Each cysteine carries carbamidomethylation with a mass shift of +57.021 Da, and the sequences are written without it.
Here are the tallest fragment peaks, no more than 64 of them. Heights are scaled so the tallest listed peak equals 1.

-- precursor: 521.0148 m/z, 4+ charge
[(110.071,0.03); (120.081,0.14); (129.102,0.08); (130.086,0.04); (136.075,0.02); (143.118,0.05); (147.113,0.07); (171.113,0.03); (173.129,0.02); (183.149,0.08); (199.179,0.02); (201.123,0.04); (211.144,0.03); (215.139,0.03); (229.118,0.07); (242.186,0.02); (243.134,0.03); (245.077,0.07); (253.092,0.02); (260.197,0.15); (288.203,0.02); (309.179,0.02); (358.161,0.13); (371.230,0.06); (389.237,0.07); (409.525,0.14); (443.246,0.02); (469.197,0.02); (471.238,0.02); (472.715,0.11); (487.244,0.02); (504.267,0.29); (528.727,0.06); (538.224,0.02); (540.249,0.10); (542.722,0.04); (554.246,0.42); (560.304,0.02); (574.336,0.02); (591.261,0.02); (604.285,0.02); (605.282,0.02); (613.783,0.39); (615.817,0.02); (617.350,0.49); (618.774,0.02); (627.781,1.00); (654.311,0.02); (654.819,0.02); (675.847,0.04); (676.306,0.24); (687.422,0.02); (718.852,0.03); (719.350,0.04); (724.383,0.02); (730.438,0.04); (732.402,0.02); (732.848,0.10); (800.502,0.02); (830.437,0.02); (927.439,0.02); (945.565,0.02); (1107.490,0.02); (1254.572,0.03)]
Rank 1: GLDHDYSRYFPIIDELK, near certain, 99%
Precursor error: +1.7 ppm; Share of listed intensity explained: 77%; Bond coverage: 11 of 16; Order not fixed by the main ion series: G1-L2, D3-D5, Y6-R8
Assignments:
[(110.071,0.03) <Imm-H>; (120.081,0.14) <Imm-F>; (129.102,0.08) <y1-H2O>; (130.086,0.04) <y1-NH3>; (136.075,0.02) <Imm-Y>; (143.118,0.05) <a2>; (147.113,0.07) <y1>; (171.113,0.03) <b2>; (173.129,0.02) <?>; (183.149,0.08) <int. PI-CO>; (199.179,0.02) <?>; (201.123,0.04) <int. LD-CO>; (211.144,0.03) <int. PI>; (215.139,0.03) <int. EL-CO>; (229.118,0.07) <int. LD>; (242.186,0.02) <y2-H2O>; (243.134,0.03) <int. EL>; (245.077,0.07) <int. DE>; (253.092,0.02) <int. DH>; (260.197,0.15) <y2>; (288.203,0.02) <?>; (309.179,0.02) <y5++>; (358.161,0.13) <int. IDE>; (371.230,0.06) <y3-H2O>; (389.237,0.07) <y3>; (409.525,0.14) <?>; (443.246,0.02) <?>; (469.197,0.02) <?>; (471.238,0.02) <?>; (472.715,0.11) <b8++>; (487.244,0.02) <y4-NH3>; (504.267,0.29) <y4>; (528.727,0.06) <?>; (538.224,0.02) <b5>; (540.249,0.10) <?>; (542.722,0.04) <?>; (554.246,0.42) <b9++>; (560.304,0.02) <y9-H2O++>; (574.336,0.02) <?>; (591.261,0.02) <?>; (604.285,0.02) <?>; (605.282,0.02) <?>; (613.783,0.39) <?>; (615.817,0.02) <?>; (617.350,0.49) <y5>; (618.774,0.02) <b10-H2O++>; (627.781,1.00) <b10++>; (654.311,0.02) <?>; (654.819,0.02) <?>; (675.847,0.04) <?>; (676.306,0.24) <b11++>; (687.422,0.02) <?>; (718.852,0.03) <?>; (719.350,0.04) <?>; (724.383,0.02) <?>; (730.438,0.04) <y6>; (732.402,0.02) <?>; (732.848,0.10) <b12++>; (800.502,0.02) <?>; (830.437,0.02) <?>; (927.439,0.02) <?>; (945.565,0.02) <?>; (1107.490,0.02) <b9>; (1254.572,0.03) <?>]

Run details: These are HCD spectra. These are synthetic peptides, not a digest.